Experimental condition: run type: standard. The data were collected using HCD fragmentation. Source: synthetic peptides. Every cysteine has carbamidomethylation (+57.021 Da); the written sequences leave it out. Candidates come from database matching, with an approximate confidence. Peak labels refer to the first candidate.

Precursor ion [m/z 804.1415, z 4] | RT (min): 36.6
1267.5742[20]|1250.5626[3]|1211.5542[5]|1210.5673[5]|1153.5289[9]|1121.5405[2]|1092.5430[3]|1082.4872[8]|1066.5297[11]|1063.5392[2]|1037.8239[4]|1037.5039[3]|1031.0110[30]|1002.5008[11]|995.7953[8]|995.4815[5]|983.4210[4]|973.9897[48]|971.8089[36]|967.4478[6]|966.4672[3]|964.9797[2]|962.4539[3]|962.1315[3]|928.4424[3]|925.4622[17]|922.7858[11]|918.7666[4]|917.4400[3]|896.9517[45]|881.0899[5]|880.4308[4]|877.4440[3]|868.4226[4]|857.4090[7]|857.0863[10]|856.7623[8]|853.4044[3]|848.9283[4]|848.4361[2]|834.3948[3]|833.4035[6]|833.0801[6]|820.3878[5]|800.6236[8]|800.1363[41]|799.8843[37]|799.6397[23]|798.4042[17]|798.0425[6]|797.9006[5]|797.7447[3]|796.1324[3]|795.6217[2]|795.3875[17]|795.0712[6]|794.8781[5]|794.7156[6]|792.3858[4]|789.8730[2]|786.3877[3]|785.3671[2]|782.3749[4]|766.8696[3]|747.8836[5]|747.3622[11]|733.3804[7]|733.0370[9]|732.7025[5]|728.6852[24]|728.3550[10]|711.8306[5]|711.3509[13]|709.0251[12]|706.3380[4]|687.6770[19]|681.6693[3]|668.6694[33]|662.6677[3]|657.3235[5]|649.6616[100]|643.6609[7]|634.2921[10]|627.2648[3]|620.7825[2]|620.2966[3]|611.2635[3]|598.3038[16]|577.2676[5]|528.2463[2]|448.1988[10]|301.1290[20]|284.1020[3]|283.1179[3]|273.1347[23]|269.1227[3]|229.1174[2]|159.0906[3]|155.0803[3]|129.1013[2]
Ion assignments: 877.4440 -> y7, 797.9006 -> y13++, 896.9517 -> y15++, 598.3038 -> y15+++, 925.4622 -> y16++, 973.9897 -> y17++, 649.6616 -> y17+++, 1002.5008 -> y18++, 668.6694 -> y18+++, 1031.0110 -> y19++, 687.6770 -> y19+++, 1066.5297 -> y20++, 711.3509 -> y20+++, 922.7858 -> y25+++, 971.8089 -> y26+++, 301.1290 -> b2, 448.1988 -> b3, 611.2635 -> b4, 983.4210 -> b7, 1082.4872 -> b8, 1153.5289 -> b9, 577.2676 -> b9++, 1267.5742 -> b11, 634.2921 -> b11++, 964.9797 -> y17-H2O++, 283.1179 -> b2-H2O, 284.1020 -> b2-NH3, 273.1347 -> a2, 799.6397 -> p-H2O++++, 799.8843 -> p-NH3++++, 155.0803 -> GP internal, 269.1227 -> GGPG internal, 159.0906 -> W immonium, 800.1363 -> p-NH3++++ M+1
Top hit: NWFYKEDVAGGPGPTTYARPEPSIYQNR - high, 90%
Formula: C146H209N39O44